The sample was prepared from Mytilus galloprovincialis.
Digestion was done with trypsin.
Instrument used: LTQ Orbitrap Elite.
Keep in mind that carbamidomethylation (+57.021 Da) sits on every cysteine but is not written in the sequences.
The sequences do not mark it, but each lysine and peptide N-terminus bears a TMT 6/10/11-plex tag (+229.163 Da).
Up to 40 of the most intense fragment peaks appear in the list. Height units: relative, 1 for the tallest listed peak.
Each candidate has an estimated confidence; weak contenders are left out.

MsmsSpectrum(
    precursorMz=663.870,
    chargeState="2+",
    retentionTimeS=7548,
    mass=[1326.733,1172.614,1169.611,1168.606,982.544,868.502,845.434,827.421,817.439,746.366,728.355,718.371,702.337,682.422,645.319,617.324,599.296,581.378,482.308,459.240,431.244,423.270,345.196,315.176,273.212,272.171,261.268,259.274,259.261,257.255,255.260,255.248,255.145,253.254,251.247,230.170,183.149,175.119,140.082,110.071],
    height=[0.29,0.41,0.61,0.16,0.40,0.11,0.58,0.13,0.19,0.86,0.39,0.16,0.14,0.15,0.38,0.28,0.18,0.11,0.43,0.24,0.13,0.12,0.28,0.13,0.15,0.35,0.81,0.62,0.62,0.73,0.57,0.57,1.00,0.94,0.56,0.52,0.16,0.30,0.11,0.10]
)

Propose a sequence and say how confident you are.
DNWTVPLPR
Confidence: almost certain
Next best: none close

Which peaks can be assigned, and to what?
| m/z | ion |
|---|---|
| 175.119 | y1 |
| 230.170 | whole tag |
| 255.145 | y2-NH3 |
| 272.171 | y2 |
| 345.196 | b1 |
| 431.244 | a2 |
| 459.240 | b2 |
| 482.308 | y4 |
| 581.378 | y5 |
| 617.324 | a3 |
| 645.319 | b3 |
| 682.422 | y6 |
| 718.371 | a4 |
| 728.355 | b4-H2O |
| 746.366 | b4 |
| 817.439 | a5 |
| 827.421 | b5-H2O |
| 845.434 | b5 |
| 868.502 | y7 |
| 982.544 | y8 |
| 1326.733 | prec |

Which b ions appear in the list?
b1, b2, b3, b4 and b5.

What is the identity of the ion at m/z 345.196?
It is b1 at m/z 345.196: the first residue (D), charge 1+.